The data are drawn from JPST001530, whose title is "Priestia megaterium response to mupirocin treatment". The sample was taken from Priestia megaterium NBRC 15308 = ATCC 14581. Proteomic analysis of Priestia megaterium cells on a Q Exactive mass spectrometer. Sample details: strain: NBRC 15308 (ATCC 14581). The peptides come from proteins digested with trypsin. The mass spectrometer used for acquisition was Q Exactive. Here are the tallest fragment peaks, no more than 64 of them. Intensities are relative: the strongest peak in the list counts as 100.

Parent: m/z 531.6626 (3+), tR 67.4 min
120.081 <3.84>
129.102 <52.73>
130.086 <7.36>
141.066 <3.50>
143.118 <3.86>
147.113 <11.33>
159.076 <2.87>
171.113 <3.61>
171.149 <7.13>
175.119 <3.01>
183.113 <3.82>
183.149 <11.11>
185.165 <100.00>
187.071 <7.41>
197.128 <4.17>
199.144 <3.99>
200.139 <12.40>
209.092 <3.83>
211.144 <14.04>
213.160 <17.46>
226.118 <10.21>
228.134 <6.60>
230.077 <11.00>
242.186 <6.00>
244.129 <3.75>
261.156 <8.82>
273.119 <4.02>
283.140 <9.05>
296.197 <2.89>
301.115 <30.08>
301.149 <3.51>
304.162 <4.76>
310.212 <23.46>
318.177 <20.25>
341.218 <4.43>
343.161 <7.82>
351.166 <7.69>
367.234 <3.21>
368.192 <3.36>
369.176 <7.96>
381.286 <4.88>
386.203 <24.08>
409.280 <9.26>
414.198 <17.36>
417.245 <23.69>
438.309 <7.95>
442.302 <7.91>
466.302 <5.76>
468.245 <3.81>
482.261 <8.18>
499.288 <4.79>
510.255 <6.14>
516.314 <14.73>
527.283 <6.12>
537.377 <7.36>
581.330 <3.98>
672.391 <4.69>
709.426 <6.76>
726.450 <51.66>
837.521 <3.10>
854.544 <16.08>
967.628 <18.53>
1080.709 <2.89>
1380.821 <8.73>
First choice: LVADNILKPIVVGNK
Confidence: 0.99
Modifications: none
Matched intensity: 79%
Backbone bonds with an ion: 10 of 14
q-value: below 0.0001
Measured neutral mass: 1591.966 Da
Stretches of unproven order: L1-V2, A3-N5, P9-I10
Peak identities: 129.102 y1-18, 130.086 y1-17, 143.118 internal VA-28, 147.113 y1, 159.076 internal AD-28, 171.113 internal VA, 171.149 internal VV-28, 183.149 internal PI-28, 185.165 a2, 187.071 internal AD, 199.144 internal VV, 200.139 internal NI-28, 211.144 internal PI, 213.160 b2, 228.134 internal NI, 230.077 internal DN, 242.186 internal LK, 244.129 y2-17, 261.156 y2, 301.115 internal ADN, 301.149 y3-17, 310.212 internal PIV, 318.177 y3, 341.218 internal NIL, 343.161 internal DNI, 409.280 internal PIVV, 414.198 internal ADNI, 417.245 y4, 438.309 internal KPIV, 466.302 internal PIVVG, 499.288 y5-17, 516.314 y5, 709.426 y7-17, 726.450 y7, 837.521 y8-17, 854.544 y8, 967.628 y9, 1080.709 y10, 1380.821 y13